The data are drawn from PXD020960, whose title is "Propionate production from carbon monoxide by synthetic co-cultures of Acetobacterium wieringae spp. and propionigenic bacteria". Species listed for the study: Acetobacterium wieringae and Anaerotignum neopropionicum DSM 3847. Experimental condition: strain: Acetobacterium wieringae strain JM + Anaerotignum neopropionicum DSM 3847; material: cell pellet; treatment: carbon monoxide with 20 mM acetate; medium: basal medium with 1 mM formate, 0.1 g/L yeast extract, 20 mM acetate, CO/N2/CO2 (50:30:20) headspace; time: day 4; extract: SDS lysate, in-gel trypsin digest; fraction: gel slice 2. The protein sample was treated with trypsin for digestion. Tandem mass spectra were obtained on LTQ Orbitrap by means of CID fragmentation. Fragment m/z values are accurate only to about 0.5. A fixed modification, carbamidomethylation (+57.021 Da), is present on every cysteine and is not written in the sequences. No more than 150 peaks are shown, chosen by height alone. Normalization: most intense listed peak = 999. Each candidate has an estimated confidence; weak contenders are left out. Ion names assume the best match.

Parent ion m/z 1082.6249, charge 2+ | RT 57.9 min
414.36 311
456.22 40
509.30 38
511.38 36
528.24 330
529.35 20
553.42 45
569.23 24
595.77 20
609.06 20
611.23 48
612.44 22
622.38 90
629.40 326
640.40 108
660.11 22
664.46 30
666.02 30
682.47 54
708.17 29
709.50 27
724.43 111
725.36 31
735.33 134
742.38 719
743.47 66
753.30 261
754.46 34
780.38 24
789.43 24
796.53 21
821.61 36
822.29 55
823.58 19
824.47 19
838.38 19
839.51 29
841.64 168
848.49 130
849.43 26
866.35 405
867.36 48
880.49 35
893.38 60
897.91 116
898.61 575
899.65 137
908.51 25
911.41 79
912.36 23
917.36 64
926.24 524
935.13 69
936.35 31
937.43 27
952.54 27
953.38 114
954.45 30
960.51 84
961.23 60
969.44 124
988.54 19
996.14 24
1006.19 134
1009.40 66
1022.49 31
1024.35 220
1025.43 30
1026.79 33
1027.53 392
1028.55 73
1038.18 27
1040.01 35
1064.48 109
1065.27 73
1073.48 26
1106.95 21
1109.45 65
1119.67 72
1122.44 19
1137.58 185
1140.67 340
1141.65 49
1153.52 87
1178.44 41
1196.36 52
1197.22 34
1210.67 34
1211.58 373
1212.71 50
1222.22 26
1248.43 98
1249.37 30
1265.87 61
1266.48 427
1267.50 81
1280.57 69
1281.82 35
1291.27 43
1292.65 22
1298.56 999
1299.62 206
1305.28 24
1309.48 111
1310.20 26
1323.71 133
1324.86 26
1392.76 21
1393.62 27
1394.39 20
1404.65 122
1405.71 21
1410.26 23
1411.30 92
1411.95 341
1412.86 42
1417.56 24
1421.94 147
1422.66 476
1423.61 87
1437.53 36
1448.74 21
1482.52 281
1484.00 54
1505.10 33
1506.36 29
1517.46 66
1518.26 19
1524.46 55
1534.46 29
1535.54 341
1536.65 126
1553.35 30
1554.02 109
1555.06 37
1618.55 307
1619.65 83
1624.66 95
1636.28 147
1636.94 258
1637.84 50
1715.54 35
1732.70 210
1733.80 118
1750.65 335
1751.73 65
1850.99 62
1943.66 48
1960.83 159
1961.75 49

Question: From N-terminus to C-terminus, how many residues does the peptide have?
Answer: 22 amino acid residues.

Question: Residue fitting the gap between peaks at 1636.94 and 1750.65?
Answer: Gap: 113.71 | Match: asparagine (N) | Residue mass: 114.04

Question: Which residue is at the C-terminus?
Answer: Residue: lysine (K).

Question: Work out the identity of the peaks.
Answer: 414.36 [y4] | 528.24 [y5 +N] | 629.40 [y6 +T] | 742.38 [y7 +L] | 841.64 [y8 +V] | 898.61 [y9 +G] | 1027.53 [y10 +E] | 1140.67 [y11 +L] | 1211.58 [y12 +A] | 1298.56 [y13 +S] | 1411.95 [y14 +I] | 1554.02 [y16 +AA] | 1624.66 [y17 +A] | 1850.99 [y19 +PE] | 926.24 [y19^2] | 969.44 [y20^2 +S] | 682.47 [b7] | 753.30 [b8 +A] | 866.35 [b9 +I] | 953.38 [b10 +S] | 1024.35 [b11 +A] | 1137.58 [b12 +L] | 1266.48 [b13 +E] | 1323.71 [b14 +G] | 1422.66 [b15 +V] | 1636.94 [b17 +LT] | 1750.65 [b18 +N] | 1960.83 [b20 +PL] | 724.43 [y7-H2O] | 880.49 [y9-H2O] | 1280.57 [y13-H2O] | 960.51 [y20-H2O^2] | 735.33 [b8-H2O] | 848.49 [b9-H2O] | 1119.67 [b12-H2O] | 1248.43 [b13-H2O] | 1404.65 [b15-H2O] | 1732.70 [b18-H2O] | 838.38 [a9] | 529.35 [y5 isotope] | 743.47 [y7 isotope] | 754.46 [b8 isotope] | 849.43 [b9-H2O isotope] | 867.36 [b9 isotope] | 899.65 [y9 isotope] | 954.45 [b10 isotope] | 1025.43 [b11 isotope] | 1028.55 [y10 isotope] | 1141.65 [y11 isotope] | 1212.71 [y12 isotope] | 1249.37 [b13-H2O isotope] | 1267.50 [b13 isotope] | 1299.62 [y13 isotope] | 1324.86 [b14 isotope] | 1405.71 [b15-H2O isotope] | 1412.86 [y14 isotope] | 1423.61 [b15 isotope] | 1555.06 [y16 isotope] | 1637.84 [b17 isotope] | 1733.80 [b18-H2O isotope] | 1751.73 [b18 isotope] | 1961.75 [b20 isotope]

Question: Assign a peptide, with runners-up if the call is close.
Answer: LLSPEAAAISALEGVLTNPLGK
Estimated confidence: high

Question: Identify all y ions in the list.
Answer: y4, y5, y6, y7, y8, y9, y10, y11, y12, y13, y14, y16, y17, y19 and y20.

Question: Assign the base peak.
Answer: For m/z 1298.56, the assignment is y13: the last 13 residues (SALEGVLTNPLGK), charge 1+.

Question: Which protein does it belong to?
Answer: Aconitate hydratase (LNN31_01775, A0ABY6HFN5, Acetobacterium wieringae), residues 394 to 415 (not unique: other genes encoding it, 2).